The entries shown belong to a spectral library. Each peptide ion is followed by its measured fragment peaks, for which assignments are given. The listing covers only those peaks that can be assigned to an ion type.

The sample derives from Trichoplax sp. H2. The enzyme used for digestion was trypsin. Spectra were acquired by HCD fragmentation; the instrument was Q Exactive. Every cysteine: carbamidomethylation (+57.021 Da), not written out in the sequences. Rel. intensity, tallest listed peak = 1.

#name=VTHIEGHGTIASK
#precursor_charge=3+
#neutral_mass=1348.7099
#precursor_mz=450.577
101.108;0.035 <imm. K>
110.072;1.000 <imm. H>
129.102;0.533 <y1-H2O>
130.086;0.264 <y1-NH3>
147.113;0.281 <y1>
167.093;0.068 <int. GH-CO>
173.128;0.249 <a2>
195.088;0.124 <int. GH>
201.123;0.148 <b2>
211.119;0.033 <int. TH-CO>
216.134;0.089 <y2-H2O>
223.155;0.265 <int. HI-CO>
234.144;0.191 <y2>
239.114;0.255 <int. TH>
251.149;0.187 <int. HI>
305.182;0.155 <y3>
320.169;0.031 <b3-H2O>
324.129;0.030 <int. EGH>
338.180;0.108 <b3>
352.196;0.034 <int. THI>
357.199;0.068 <y7(2+)>
383.872;0.354 <y11(3+)>
385.711;0.107 <y8(2+)>
409.218;0.081 <int. HGTI>
417.553;0.181 <y12(3+)>
441.225;0.039 <y9-H2O(2+)>
457.725;0.072 <b9-H2O(2+)>
466.732;0.089 <b9(2+)>
497.772;0.031 <y10-H2O(2+)>
498.273;0.034 <y10-H2O(2+) M+1>
506.772;0.152 <y10(2+)>
519.316;0.028 <y5>
575.303;0.154 <y11(2+)>
576.337;0.223 <y6>
770.410;0.029 <y8>
899.452;0.098 <y9>
1012.534;0.077 <y10>
Confidence: high, 99%

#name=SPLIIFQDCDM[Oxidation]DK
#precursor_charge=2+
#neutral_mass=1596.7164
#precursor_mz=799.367
120.080;0.215 <imm. F>
129.102;0.056 <y1-H2O>
147.112;0.059 <y1>
157.098;0.126 <a2>
183.149;0.068 <int. PL-CO>
185.091;0.293 <b2>
199.180;0.081 <int. LI-CO>
211.144;0.093 <int. PL>
227.175;0.072 <int. LI>
280.164;0.083 <b3-H2O>
298.175;1.000 <b3>
324.227;0.060 <int. PLI>
383.264;0.289 <a4>
409.174;0.051 <y3>
411.260;0.373 <b4>
524.345;0.061 <b5>
1010.389;0.079 <y8-CH4SO>
1074.378;0.277 <y8>
1123.473;0.176 <y9-CH4SO>
1187.465;0.299 <y9>
Confidence: high, 99%

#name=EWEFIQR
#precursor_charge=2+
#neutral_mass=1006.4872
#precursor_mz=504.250
84.045;0.379 <imm. E-H2O>
86.097;0.670 <imm. L/I>
101.071;0.124 <imm. Q>
102.055;0.177 <a1>
120.081;1.000 <imm. F>
175.119;0.144 <y1>
288.133;0.031 <a2>
298.118;0.094 <b2-H2O>
303.175;0.113 <y2>
416.260;0.099 <y3>
563.331;0.194 <y4>
692.364;0.108 <y5>
Confidence: high, 98%